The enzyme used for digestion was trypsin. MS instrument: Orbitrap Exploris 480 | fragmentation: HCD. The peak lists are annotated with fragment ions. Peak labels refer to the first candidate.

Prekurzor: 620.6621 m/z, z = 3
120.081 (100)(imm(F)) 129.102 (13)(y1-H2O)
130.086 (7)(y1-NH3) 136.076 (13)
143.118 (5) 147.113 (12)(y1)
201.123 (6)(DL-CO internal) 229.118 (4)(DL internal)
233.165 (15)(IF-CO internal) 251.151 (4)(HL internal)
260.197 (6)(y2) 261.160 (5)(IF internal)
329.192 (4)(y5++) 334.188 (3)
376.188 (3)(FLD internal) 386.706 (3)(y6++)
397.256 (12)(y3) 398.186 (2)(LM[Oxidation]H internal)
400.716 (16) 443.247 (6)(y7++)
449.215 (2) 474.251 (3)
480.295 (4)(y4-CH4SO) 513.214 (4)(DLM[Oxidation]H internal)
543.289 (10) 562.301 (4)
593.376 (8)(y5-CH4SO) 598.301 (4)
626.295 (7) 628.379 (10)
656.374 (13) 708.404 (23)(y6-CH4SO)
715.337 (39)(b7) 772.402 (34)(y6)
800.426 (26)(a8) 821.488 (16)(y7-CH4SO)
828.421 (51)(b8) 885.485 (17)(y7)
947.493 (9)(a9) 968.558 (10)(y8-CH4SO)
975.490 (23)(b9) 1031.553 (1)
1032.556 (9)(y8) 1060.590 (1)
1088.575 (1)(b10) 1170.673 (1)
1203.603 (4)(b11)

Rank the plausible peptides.
GDLRDTGIFLDLM[Oxidation]HLK, probability 0.99